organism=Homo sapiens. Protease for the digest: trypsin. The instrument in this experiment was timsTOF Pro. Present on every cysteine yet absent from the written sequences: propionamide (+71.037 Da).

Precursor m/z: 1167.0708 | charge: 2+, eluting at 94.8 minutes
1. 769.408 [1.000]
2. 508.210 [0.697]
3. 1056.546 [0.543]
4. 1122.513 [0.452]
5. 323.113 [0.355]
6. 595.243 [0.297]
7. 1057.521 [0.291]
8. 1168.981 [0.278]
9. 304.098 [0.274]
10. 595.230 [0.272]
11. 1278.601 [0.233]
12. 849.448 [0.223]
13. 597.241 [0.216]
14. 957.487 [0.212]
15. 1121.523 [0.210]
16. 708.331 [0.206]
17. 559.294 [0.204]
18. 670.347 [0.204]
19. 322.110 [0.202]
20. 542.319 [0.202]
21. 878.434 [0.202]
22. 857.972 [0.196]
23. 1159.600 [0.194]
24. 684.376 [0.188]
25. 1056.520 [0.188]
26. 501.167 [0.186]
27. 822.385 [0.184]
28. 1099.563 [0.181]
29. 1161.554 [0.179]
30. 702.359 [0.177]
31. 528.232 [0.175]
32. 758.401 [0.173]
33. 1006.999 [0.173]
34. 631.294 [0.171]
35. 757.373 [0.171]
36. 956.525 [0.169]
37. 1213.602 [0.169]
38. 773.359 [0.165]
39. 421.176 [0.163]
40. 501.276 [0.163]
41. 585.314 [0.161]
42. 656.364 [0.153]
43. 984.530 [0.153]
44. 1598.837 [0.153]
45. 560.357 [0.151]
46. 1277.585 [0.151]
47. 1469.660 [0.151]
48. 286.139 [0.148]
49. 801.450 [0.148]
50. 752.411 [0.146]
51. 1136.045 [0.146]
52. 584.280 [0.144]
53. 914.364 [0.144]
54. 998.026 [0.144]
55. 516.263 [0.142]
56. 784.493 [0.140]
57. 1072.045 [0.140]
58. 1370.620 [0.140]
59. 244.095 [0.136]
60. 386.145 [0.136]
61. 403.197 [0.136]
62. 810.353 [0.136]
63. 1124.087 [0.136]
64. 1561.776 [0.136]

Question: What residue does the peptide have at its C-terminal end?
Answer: C, cysteine.

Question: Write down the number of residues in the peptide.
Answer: It has 22 residues.

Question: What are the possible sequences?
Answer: VAEQLEVGMVGVNEGLISSVEC - confident

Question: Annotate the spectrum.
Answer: y2-H2O at 304.098, y2 at 322.110, y3 at 421.176, y4 at 508.210, y5 at 595.243, b6 at 670.347, y6 at 708.331, b7 at 769.408, y8 at 878.434, b9 at 957.487, b10 at 1056.546, y10 at 1121.523

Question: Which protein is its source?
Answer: Succinate-semialdehyde dehydrogenase, mitochondrial (ALDH5A1, P51649), residues 481 to 502.

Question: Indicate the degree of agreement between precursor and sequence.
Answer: The m/z should be 1167.0718 in theory, so the error is -0.9 ppm.

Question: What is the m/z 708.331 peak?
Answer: The peak at m/z 708.331 comes from y6, that is, the last 6 residues (ISSVEC), charge 1+.

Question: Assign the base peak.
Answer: Identity of m/z 769.408: b7 - the first 7 residues (VAEQLEV), charge 1+.